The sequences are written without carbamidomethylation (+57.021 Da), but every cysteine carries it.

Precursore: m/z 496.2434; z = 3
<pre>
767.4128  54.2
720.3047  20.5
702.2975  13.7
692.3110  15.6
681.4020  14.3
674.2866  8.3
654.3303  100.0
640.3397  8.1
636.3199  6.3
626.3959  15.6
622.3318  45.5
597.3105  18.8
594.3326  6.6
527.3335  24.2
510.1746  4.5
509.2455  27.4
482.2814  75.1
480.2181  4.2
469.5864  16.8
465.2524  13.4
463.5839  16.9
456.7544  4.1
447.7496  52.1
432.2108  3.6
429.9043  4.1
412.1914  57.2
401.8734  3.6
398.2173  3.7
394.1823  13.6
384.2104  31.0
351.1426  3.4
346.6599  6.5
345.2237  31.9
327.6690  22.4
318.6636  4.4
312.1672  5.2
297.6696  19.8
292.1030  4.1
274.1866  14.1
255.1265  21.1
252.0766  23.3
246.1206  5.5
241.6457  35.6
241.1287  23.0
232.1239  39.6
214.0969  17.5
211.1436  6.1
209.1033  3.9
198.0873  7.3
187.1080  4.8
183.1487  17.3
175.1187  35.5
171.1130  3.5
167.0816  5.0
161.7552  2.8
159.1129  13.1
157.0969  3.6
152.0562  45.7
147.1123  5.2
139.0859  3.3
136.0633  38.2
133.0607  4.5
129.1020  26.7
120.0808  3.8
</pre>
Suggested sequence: ERGS(ph)PLLGDHAVR, probability 0.99
Modified residues: phosphorylation on S4 | Matched intensity: 58% | Backbone bonds with an ion: 8 of 12 | Protein's organism: Homo sapiens
Marked peaks:
171.1130  int. LG
175.1187  y1
183.1487  int. PL-28
209.1033  int. HA
211.1436  int. PL
241.6457  y4(2+)
255.1265  b5-98(2+)
274.1866  y2
318.6636  y6-18(2+)
327.6690  y6(2+)
345.2237  y3
384.2104  y7(2+)
412.1914  b4-98
463.5839  precursor-98(3+)
465.2524  y4-17
482.2814  y4
509.2455  b5-98
510.1746  b4
597.3105  y5
622.3318  b6-98
636.3199  y6-18
654.3303  y6
692.3110  a6
702.2975  b6-18
720.3047  b6
767.4128  y7

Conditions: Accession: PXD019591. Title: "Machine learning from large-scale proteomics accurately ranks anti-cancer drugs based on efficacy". Derived from Homo sapiens. The sample: material: cancer cell line. The digestion used trypsin. The instrument used was Q Exactive Plus.